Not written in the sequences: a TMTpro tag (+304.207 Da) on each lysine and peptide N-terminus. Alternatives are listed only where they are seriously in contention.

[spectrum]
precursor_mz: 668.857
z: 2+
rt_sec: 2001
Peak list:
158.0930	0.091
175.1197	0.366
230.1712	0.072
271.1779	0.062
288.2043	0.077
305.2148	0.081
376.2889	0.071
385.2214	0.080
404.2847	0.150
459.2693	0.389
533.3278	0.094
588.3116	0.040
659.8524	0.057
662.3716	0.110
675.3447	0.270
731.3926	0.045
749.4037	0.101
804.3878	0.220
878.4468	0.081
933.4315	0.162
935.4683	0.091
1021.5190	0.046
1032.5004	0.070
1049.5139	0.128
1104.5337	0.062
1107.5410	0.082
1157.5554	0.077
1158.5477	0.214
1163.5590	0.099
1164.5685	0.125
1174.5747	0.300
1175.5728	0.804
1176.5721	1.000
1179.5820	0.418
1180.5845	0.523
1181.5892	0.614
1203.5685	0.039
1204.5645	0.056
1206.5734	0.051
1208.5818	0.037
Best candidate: VEESEGNLR - high
Chemical formula: C49[13C]7H94N14[15N]2O21
Monoisotopic mass: 1335.6955 Da
Intensity explained: 38%
Protein: Rootletin (Crocc, Q8CJ40)
Position in protein: 1710-1718
Neutral mass: 1335.699 Da
Residues whose order the peaks leave open: none
Peak labels: 459.2693 = y4 | 175.1197 = y1 | 675.3447 = y6 | 804.3878 = y7 | 933.4315 = y8 | 404.2847 = b1 | 1049.5139 = b7 | 662.3716 = b3 | 749.4037 = b4 | 533.3278 = b2 | 935.4683 = b6 | 158.0930 = y1-17 | 878.4468 = b5 | 305.2148 = whole tag | 385.2214 = y3-17 | 288.2043 = y2 | 376.2889 = a1 | 271.1779 = y2-17 | 659.8524 = parent-18^2 | 1021.5190 = a7 | 731.3926 = b4-18 | 588.3116 = y5

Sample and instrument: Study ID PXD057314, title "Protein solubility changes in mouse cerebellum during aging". Sample source (organism): Mus musculus. The study examines how protein solubility in mouse cerebellum changes with age, profiling soluble and insoluble (insolubilome) tissue fractions. Samples were pooled in one 18-plex TMT set, and each run is one basic pH reverse phase fraction of that pooled mix. The sample: run type: fraction series; material: cerebellum; fraction: 20. Cleavage enzyme: trypsin. For these measurements the instrument was Orbitrap Exploris 480 and fragmentation was done by HCD.